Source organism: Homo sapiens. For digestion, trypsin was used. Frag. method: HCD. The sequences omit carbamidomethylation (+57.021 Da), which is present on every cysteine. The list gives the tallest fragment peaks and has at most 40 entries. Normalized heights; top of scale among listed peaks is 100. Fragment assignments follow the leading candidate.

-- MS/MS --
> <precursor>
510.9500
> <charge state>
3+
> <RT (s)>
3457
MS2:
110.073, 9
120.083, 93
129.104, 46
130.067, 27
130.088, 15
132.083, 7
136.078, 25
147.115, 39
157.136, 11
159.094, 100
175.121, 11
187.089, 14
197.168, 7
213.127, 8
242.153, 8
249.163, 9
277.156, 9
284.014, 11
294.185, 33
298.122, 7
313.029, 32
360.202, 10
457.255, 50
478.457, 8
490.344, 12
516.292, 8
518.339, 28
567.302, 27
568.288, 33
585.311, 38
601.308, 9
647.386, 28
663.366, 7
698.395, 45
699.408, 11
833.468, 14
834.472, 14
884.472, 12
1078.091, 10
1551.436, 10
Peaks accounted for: 147.115 y1 +K; 294.185 y2 +F; 457.255 y3 +Y; 585.311 y4 +Q; 698.395 y5 +L; 884.472 y6 +W; 518.339 b4; 647.386 b5 +E; 833.468 b6 +W; 129.104 y1-H2O; 130.088 y1-NH3; 277.156 y2-NH3; 567.302 y4-H2O; 568.288 y4-NH3; 490.344 a4; 242.153 int(LQ); 120.083 F immonium; 136.078 Y immonium; 159.094 W immonium; 834.472 b6 13C
Interpretation: KIYLEWLQYFK
P(correct): 0.90
Could also be: none
Modified residues: none | Elemental formula: C78H111N15O17 | Calculated mass: 1529.8282 Da | Bonds covered: 7 of 10 | Source protein: Ras GTPase-activating-like protein IQGAP3 (IQGAP3, Q86VI3) | Location: 778-788 | Protein's organism: Homo sapiens